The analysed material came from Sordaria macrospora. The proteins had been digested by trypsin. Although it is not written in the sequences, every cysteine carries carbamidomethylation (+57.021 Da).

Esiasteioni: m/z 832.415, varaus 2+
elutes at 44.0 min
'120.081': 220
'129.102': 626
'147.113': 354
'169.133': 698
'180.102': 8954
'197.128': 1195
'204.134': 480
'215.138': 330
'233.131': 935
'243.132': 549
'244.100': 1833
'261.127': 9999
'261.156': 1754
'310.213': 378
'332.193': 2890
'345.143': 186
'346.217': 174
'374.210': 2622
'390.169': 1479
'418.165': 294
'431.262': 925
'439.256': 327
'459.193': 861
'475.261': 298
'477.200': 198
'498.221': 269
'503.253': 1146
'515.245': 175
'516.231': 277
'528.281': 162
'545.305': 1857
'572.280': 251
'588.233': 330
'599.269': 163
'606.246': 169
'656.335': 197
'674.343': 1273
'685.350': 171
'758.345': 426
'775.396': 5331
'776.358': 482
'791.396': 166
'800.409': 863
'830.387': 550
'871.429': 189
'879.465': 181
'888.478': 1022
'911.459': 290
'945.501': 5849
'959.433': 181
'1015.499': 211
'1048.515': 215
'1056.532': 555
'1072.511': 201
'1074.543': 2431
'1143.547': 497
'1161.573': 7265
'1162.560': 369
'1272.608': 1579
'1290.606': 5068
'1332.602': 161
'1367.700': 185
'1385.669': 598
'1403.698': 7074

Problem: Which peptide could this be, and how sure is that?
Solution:
- IM[Oxidation]IESEGITENVAGGK, probability 0.99

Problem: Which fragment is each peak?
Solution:
- 129.10: y1-H2O+
- 147.11: y1+
- 197.13: b2-CH4SO+
- 204.13: y2+
- 215.14: int. IT
- 233.13: a2+
- 243.13: int. IE
- 261.13: b2+
- 261.16: y3+
- 310.21: b3-CH4SO+
- 332.19: y4+
- 345.14: int. TEN
- 346.22: a3+
- 374.21: b3+
- 390.17: int. M[Oxidation]IE
- 431.26: y5+
- 439.26: b4-CH4SO+
- 475.26: a4+
- 477.20: int. M[Oxidation]IES
- 503.25: b4+
- 528.28: y6-NH3+
- 545.31: y6+
- 572.28: b5-H2O+
- 656.34: y7-H2O+
- 674.34: y7+
- 758.35: b7-H2O+
- 775.40: y8+
- 776.36: b7+
- 871.43: b8-H2O+
- 888.48: y9+
- 945.50: y10+
- 1056.53: y11-H2O+
- 1074.54: y11+
- 1161.57: y12+
- 1272.61: y13-H2O+
- 1290.61: y13+
- 1385.67: b13-H2O+

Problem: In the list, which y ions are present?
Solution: y1, y2, y3, y4, y5, y6, y7, y8, y9, y10, y11, y12 and y13.